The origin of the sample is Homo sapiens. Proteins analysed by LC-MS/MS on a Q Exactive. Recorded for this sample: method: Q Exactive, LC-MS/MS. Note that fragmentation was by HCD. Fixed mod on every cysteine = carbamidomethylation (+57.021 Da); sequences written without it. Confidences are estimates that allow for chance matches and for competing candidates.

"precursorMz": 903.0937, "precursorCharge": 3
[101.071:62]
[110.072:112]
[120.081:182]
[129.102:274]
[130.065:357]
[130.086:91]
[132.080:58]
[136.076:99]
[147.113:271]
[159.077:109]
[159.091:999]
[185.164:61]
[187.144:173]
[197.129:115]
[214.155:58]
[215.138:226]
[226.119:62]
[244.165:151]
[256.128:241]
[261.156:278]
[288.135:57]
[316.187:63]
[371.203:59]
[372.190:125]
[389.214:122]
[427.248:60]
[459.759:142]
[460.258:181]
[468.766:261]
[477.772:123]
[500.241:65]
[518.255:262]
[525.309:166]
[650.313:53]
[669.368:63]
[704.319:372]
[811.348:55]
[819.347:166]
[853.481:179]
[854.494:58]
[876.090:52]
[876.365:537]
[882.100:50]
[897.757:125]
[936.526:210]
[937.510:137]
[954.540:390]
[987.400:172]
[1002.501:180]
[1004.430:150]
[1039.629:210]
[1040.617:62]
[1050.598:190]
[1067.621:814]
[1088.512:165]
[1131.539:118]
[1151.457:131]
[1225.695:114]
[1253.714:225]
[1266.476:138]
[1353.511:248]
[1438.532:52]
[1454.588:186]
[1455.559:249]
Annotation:
147.113,y1 +K
261.156,y2 +N
389.214,y3 +Q
518.255,y4 +E
704.319,y6 +GE
819.347,y7 +D
876.365,y8 +G
1004.430,y9 +Q
1151.457,y10 +M(ox)
1266.476,y11 +D
1353.511,y12 +S
1454.588,y13 +T
853.481,b7
427.248,b7++
954.540,b8 +T
477.772,b8++
1067.621,b9 +L
1253.714,b10 +W
129.102,y1-H2O
130.086,y1-NH3
371.203,y3-H2O
372.190,y3-NH3
500.241,y4-H2O
987.400,y9-NH3
936.526,b8-H2O
937.510,b8-NH3
468.766,b8-H2O++
1050.598,b9-NH3
525.309,b9-H2O++
669.368,b11-NH3++
101.071,a1
214.155,a2
1039.629,a9
187.144,internal-LT-CO
197.129,internal-LT-H2O
215.138,internal-LT
288.135,internal-WT
159.091,imm W
Likeliest peptide: QLLRDNLTLWTSDM(ox)QGDGEEQNK
P(correct): 0.99
Other candidates: nothing close
Modifications: oxidation on M14
Formula: C112H179N33O43S
Calculated monoisotopic mass: 2706.2555 Da
Precursor mass error: +1.4 ppm
Explained intensity: 73%
Backbone bonds with an ion: 15 of 22
Order not fixed by the main ion series: Q1-L7, G18-E19